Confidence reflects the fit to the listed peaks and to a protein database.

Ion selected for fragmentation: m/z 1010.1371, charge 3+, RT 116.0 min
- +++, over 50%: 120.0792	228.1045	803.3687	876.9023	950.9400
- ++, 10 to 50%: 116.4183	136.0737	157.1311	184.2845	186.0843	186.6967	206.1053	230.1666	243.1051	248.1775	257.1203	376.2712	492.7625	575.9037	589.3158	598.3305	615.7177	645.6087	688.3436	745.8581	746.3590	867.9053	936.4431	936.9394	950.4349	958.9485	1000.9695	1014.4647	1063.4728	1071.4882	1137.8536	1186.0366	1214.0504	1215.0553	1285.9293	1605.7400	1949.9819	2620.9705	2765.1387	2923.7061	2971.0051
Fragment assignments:
598.3305  b4
492.7625  b7++
688.3436  b10++
745.8581  b11++
1605.7400  b12
803.3687  b12++
876.9023  b13++
950.4349  b14++
1014.4647  b15++
1071.4882  b16++
1214.0504  b19++
867.9053  b13-H2O++
186.0843  int. AN
243.1051  int. QN
257.1203  int. ANA
120.0792  imm. F
136.0737  imm. Y
230.1666  intact tag
746.3590  b11++ 13C
950.9400  b14++ 13C
Candidate peptides:
#1 (tmt)-VGPDTERIYDDDFFQNLDGVANALD (90%)
Modifications: a TMT 6/10/11-plex tag on the N-terminus | Theoretical neutral mass: 3027.4301 Da | Error: -13.4 ppm | Matched intensity: 61% | Bonds covered: 10 of 24 | From protein: Ubiquitin-like modifier-activating enzyme 1 (Uba1, Q02053) | Position in protein: 552-576 | Observed mass: 3027.389 Da | Specificity: one end was not made by the enzyme | Order not fixed by the main ion series: V1-D4, T5-R7, I8-D10, L17-G19, V20-D25

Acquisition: Sampled organism(s): Mus musculus. The study tests whether sitagliptin, an antidiabetic drug, reduces L-dopa-induced dyskinesia in a mouse model of Parkinson's disease made by unilateral 6-OHDA lesion. Lesioned mice received L-dopa with vehicle or with sitagliptin for 11 days, and striatal proteomes were compared by TMT 11-plex labelling with high-pH fractionation. Protease for the digest: trypsin. Fragmentation was carried out by HCD, with Orbitrap Exploris 240 as the instrument.